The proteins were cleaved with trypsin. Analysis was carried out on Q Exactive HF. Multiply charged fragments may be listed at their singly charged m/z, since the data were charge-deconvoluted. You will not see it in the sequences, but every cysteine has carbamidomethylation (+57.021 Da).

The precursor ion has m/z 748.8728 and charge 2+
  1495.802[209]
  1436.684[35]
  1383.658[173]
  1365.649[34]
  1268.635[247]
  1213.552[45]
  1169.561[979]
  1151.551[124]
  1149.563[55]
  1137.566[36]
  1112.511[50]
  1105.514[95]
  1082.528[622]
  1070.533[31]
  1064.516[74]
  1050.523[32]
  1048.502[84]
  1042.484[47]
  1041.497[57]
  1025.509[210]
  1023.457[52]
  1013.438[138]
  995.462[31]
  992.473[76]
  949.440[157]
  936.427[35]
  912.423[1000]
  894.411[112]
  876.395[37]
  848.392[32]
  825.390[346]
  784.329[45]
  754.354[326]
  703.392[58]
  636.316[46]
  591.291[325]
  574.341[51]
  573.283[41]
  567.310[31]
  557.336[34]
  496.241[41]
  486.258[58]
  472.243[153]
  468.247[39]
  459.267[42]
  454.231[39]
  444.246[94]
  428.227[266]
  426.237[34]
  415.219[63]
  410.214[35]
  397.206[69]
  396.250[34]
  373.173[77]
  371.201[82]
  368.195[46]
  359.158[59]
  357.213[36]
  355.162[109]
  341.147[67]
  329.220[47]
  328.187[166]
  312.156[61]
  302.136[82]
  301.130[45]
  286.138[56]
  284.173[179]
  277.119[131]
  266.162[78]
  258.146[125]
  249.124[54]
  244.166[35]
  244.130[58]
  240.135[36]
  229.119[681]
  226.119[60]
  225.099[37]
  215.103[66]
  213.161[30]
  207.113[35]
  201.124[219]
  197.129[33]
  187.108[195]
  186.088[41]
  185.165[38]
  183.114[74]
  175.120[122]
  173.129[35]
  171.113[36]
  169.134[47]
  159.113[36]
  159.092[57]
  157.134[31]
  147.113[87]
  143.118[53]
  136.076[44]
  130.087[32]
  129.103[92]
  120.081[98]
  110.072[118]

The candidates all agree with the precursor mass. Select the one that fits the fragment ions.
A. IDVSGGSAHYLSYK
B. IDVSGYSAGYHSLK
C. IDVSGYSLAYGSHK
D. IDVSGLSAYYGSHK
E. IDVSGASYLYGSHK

The answer is IDVSGLSAYYGSHK, option D. How many b and y ions match? 11 for A, 11 for B, 15 for C, 17 for D and 15 for E.

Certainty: very high
Ion assignments:
y1 147.113
y2 284.173
y3 371.201
y4 428.227
y5 591.291
y6 754.354
y7 825.390
y8 912.423
y9 1025.509
y10 1082.528
y11 1169.561
y12 1268.635
y13 1383.658
b2 229.119
b3 328.187
b4 415.219
b5 472.243
y1-H2O 129.103
y1-NH3 130.087
y2-H2O 266.162
y4-H2O 410.214
y5-H2O 573.283
y8-H2O 894.411
y10-H2O 1064.516
y11-H2O 1151.551
y13-H2O 1365.649
b4-H2O 397.206
b5-H2O 454.231
b6-H2O 567.310
a2 201.124
a5 444.246
GL-CO internal 143.118
VS-CO internal 159.113
GL internal 171.113
VS internal 187.108
DV internal 215.103
SH internal 225.099
VSG-H2O internal 226.119
SGL-H2O internal 240.135
VSG internal 244.130
SGL internal 258.146
DVS internal 302.136
VSGL internal 357.213
DVSG internal 359.158
Imm-H 110.072
Imm-Y 136.076